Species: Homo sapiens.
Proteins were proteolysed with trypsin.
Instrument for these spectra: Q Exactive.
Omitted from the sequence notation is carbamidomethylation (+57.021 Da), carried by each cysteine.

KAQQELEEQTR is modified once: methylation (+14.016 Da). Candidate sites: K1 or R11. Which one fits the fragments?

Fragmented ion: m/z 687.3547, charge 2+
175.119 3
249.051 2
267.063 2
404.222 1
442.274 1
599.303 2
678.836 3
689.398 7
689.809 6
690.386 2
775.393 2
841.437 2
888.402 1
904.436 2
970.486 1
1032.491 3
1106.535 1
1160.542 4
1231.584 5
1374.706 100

Looking at y1 at 175.119, y9 at 1160.542 and y10 at 1231.584, the match is with K1, not with R11. The peptide is K(me)AQQELEEQTR; the site is K1.

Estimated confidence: 90%
Peak annotations: y1 175.119, y3 404.222, y6 775.393, y7 904.436, y8 1032.491, y9 1160.542, y10 1231.584, b5 599.303, b7 841.437, b8 970.486, p-NH3++ 678.836